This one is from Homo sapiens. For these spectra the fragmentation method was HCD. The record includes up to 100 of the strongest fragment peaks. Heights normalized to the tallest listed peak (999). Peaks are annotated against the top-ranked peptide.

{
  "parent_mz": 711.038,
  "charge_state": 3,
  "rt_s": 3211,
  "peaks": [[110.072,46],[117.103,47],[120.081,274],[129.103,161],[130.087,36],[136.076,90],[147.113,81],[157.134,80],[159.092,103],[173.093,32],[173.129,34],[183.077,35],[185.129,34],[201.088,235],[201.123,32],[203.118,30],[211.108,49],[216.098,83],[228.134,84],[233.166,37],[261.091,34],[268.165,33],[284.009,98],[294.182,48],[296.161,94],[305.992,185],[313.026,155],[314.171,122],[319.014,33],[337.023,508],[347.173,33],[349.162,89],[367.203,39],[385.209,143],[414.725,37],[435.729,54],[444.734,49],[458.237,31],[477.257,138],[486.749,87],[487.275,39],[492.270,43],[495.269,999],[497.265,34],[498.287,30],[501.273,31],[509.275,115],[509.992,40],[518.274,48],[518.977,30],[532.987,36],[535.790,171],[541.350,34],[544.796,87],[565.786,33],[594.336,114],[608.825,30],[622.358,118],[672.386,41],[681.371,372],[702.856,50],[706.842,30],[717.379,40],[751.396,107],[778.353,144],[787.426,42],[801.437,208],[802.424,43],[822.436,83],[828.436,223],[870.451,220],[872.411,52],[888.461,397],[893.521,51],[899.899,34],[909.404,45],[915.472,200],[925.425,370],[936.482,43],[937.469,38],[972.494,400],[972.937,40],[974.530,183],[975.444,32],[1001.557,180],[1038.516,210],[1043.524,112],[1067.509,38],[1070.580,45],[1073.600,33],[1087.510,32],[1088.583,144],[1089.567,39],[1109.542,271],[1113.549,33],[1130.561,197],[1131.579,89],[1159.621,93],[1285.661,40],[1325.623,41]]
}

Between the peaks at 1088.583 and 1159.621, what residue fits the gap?
Observed 71.038, residue mass 71.037, matched to alanine (A).

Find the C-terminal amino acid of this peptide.
That is lysine (K).

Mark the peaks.
147.113 (y(1)); 495.269 (y(5)); 594.336 (y(6)); 681.371 (y(7)); 828.436 (y(8)); 414.725 (y(8)++); 915.472 (y(9)); 458.237 (y(9)++); 972.494 (y(10)); 486.749 (y(10)++); 1043.524 (y(11)); 1130.561 (y(12)); 565.786 (y(12)++); 672.386 (b(6)); 888.461 (b(8)); 444.734 (b(8)++); 501.273 (b(9)++); 1088.583 (b(10)); 544.796 (b(10)++); 1159.621 (b(11)); 608.825 (b(12)++); 129.103 (y(1)-H2O); 130.087 (y(1)-NH3); 1113.549 (y(12)-NH3); 872.411 (y(18)-NH3++); 936.482 (y(19)-NH3++); 870.451 (b(8)-H2O); 435.729 (b(8)-H2O++); 492.270 (b(9)-H2O++); 535.790 (b(10)-H2O++); 1285.661 (b(13)-H2O); 173.129 (SI-CO internal); 201.123 (SI internal); 216.098 (SAG internal); 261.091 (ME internal); 349.162 (PGGH internal); 110.072 (imm. H); 120.081 (imm. F)

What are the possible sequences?
(ac)-LSKGLMESISAGSFSVPGGHK
Est. probability: 0.99
Another precursor seems to contribute: EAIAIFMEHSFK [z=2] - 201.088 (b(2)); 294.182 (y(2)); 314.171 (b(3)); 385.209 (b(4)); 518.274 (y(4)); 925.425 (y(7)); 1038.516 (y(8))